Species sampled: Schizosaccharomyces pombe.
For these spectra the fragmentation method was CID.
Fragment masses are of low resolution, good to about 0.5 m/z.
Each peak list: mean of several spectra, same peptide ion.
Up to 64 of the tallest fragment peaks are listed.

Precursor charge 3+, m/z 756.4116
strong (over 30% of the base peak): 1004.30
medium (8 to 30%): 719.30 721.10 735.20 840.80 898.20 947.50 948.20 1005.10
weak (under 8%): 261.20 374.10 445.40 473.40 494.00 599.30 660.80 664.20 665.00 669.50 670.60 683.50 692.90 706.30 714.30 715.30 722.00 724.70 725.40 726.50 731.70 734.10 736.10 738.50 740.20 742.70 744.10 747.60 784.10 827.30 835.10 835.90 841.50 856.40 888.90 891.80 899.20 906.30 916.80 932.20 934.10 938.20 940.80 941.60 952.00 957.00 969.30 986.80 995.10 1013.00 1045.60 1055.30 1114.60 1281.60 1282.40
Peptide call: LM(ox)IVDLERPEDIIDIELPK
Confidence in the match: 99%
Elemental formula: C101H171N23O33S; Calculated mass: 2266.2130 Da; Intensity explained: 42%; Bonds covered: 8 of 18; Protein match: Vacuolar membrane protein pep3 (pep3, O74925); Position in protein: 71-89; Residues whose order the peaks leave open: L1-M2, I3-V4, E7-R8, P9-D11, I13-D14, I15-K19
Peak identities: {"261.20": "b2", "473.40": "b4", "494.00": "b8^2", "683.50": "b6-H2O", "721.10": "b12^2", "784.10": "y13^2", "835.10": "b14^2", "840.80": "y14^2", "898.20": "y15^2", "940.80": "y8", "1004.30": "y17^2"}